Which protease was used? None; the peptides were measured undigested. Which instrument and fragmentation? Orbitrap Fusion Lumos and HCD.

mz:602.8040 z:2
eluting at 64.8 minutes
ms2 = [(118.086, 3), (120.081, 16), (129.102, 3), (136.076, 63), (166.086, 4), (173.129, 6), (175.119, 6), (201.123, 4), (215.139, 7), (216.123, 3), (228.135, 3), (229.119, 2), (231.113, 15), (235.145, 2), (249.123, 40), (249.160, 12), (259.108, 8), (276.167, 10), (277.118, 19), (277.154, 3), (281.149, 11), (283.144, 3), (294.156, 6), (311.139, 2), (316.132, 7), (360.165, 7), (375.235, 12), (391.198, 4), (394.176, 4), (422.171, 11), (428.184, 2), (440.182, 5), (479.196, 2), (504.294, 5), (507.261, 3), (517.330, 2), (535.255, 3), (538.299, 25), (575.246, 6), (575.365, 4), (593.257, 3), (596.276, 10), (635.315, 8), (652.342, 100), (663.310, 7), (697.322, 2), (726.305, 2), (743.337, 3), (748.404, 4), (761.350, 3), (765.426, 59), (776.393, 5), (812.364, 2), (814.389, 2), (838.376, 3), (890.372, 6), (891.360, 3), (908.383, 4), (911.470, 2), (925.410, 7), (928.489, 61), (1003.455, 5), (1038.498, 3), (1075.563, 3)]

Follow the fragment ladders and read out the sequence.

Precursor m/z 602.8040 at 2+ works out to 1203.593 Da neutral mass.

The y ladder begins at 19.018 (water plus a proton) and is read from the C-terminus:
y1 175.119: +156.101 = R
y2 276.167: +101.048 = T
y3 375.235: +99.068 = V
y4 538.299: +163.064 = Y
y5 652.342: +114.043 = N
y6 765.426: +113.084 = L/I
y7 928.489: +163.063 = Y
y8 1075.563: +147.074 = F
Subtracting the last y ion from MH+: 129.04 = E

For the b series, read from the N-terminus and start from a proton (1.007):
b2 277.118: +276.111 = a gap (could be E + F, in either order)
b3 440.182: +163.064 = Y

The spectrum matches EFYINYVTR, whose calculated mass is 1203.592 Da. Telling L from I takes more than these masses.

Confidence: 99%
Ion assignments:
120.08	imm(F)
136.08	imm(Y)
173.13	internal VT-CO
175.12	y1
201.12	internal VT
228.14	internal IN
249.12	a2
249.16	internal YI-CO
259.11	b2-H2O
276.17	y2
277.12	b2
277.15	internal YI
283.14	internal FY-CO
311.14	internal FY
375.24	y3
391.20	internal YIN
422.17	b3-H2O
440.18	b3
535.26	b4-H2O
538.30	y4
635.32	y5-NH3
652.34	y5
748.40	y6-NH3
765.43	y6
812.36	b6-H2O
911.47	y7-NH3
928.49	y7
1075.56	y8